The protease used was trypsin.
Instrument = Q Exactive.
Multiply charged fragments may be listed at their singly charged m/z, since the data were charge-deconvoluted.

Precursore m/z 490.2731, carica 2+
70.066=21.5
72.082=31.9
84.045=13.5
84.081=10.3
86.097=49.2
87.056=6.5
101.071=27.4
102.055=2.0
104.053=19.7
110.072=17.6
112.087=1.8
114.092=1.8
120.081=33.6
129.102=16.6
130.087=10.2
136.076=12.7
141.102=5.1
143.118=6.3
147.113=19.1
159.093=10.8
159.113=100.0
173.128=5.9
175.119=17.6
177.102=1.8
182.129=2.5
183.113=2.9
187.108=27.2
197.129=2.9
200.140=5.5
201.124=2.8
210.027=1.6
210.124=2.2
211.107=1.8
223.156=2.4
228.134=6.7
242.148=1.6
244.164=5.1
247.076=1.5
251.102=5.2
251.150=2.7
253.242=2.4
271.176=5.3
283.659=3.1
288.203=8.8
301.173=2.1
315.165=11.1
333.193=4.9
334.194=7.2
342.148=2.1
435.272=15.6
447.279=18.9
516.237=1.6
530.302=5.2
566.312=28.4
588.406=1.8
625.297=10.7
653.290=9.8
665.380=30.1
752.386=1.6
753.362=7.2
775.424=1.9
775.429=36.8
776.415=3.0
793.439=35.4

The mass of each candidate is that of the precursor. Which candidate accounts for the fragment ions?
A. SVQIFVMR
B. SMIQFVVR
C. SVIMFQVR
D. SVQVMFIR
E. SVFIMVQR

(D)
Matches among the b and y ions: 6 for A, 1 for B, 3 for C, 10 for D and 3 for E.

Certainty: 99%
Peak identities: [(159.113, "a2"), (86.097, "immonium L/I"), (793.439, "y6"), (120.081, "immonium F"), (72.082, "immonium V"), (665.380, "y5"), (566.312, "y4"), (101.071, "immonium Q"), (187.108, "b2"), (104.053, "immonium M"), (175.119, "y1"), (435.272, "y3"), (84.045, "immonium Q-NH3"), (315.165, "b3"), (288.203, "y2"), (228.134, "VQ internal"), (200.140, "VQ-CO internal"), (271.176, "y2-NH3"), (333.193, "y5++"), (283.659, "y4++"), (776.415, "y6-NH3"), (112.087, "immonium R-NH3")]